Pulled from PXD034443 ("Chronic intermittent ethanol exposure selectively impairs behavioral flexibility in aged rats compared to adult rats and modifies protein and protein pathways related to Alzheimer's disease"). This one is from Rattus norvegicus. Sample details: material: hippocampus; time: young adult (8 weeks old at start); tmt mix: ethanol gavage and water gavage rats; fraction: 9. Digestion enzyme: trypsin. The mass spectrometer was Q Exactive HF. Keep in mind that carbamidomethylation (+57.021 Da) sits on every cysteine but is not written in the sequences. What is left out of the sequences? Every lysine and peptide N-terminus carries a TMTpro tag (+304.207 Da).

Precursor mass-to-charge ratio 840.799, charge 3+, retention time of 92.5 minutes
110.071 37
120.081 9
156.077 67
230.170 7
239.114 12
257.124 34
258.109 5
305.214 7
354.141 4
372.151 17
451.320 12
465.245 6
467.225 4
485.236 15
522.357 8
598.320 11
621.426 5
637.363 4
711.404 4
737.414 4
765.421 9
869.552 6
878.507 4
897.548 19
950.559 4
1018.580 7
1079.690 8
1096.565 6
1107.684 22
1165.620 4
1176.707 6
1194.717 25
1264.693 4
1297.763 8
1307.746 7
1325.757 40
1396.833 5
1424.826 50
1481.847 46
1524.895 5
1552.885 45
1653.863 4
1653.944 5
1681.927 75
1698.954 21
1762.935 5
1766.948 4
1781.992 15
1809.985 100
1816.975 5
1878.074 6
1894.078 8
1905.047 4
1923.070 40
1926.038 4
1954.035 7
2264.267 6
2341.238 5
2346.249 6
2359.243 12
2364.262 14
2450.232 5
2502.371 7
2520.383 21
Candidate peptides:
* CKPISMVGAEQLLLDTH (prob. 99%)
Chemical formula: C98[13C]14H188N24[15N]4O32S2
Calculated monoisotopic mass: 2519.3737 Da
Backbone bonds with an ion: 15 of 16
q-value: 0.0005
Precursor neutral mass: 2519.375 Da
Peptide ends: one end was not made by the enzyme
Identified fragments:
* 110.071 = Imm-H
* 156.077 = y1
* 239.114 = y2-H2O
* 257.124 = y2
* 258.109 = int EQ
* 305.214 = cleaved tag
* 354.141 = y3-H2O
* 372.151 = y3
* 465.245 = b1
* 467.225 = y4-H2O
* 485.236 = y4
* 598.320 = y5
* 711.404 = y6
* 869.552 = a2
* 897.548 = b2
* 1018.580 = b13++
* 1079.690 = a4
* 1096.565 = y10
* 1107.684 = b4
* 1176.707 = b5-H2O
* 1194.717 = b5
* 1297.763 = a6
* 1307.746 = b6-H2O
* 1325.757 = b6
* 1396.833 = a7
* 1424.826 = b7
* 1481.847 = b8
* 1524.895 = a9
* 1552.885 = b9
* 1681.927 = b10
* 1781.992 = a11
* 1809.985 = b11
* 1905.047 = b12-H2O
* 1923.070 = b12
* 2264.267 = b15
* 2520.383 = prec